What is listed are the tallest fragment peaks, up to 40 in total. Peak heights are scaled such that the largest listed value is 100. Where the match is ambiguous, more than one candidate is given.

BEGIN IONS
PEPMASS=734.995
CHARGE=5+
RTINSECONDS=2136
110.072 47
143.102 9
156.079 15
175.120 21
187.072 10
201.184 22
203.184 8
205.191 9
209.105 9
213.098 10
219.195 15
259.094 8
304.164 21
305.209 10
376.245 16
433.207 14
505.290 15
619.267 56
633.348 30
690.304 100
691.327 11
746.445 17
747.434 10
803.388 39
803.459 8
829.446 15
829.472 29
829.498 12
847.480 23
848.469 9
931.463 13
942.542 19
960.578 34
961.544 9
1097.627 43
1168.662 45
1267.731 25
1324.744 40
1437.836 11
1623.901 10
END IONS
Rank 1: (+304.21)-AEQITIHAVGIGEANK(+304.21)EELQQIAGEEER
Confidence: 99%
PTMs: an iTRAQ 8-plex tag on the N-terminus and an iTRAQ 8-plex tag on K16
Chemical formula: C143[13C]14H260N44[15N]2O54
Intensity explained: 82%
Cleavages seen: 19 of 27
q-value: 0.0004
From protein: VWFA domain-containing protein (COL6A6, A0ABI7ZNB0)
Neutral mass: 3669.939 Da
Assigned peaks:
175.12 → y1
304.16 → y2
433.21 → y3
619.27 → y5
690.30 → y6
803.39 → y7
931.46 → y8
376.25 → b1
505.29 → b2
633.35 → b3
746.45 → b4
847.48 → b5
960.58 → b6
1097.63 → b7
1168.66 → b8
1267.73 → b9
1324.74 → b10
1437.84 → b11
1623.90 → b13
829.47 → b5-18
942.54 → b6-18
803.46 → b13-18^2
187.07 → int(GE)
209.11 → int(HA)
259.09 → int(EE)
747.43 → int(EANK(+304.21))
110.07 → immonium H

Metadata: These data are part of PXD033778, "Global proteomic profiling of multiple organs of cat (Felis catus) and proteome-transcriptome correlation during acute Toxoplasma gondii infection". The sample comes from Felis catus. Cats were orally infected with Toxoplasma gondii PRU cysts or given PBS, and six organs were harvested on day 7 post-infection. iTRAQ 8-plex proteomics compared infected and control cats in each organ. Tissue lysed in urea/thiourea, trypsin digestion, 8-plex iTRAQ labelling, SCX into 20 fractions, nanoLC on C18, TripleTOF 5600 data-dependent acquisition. Sample conditions: time: 7 days post-infection. The protease used was trypsin. The spectra were recorded on TripleTOF 5600.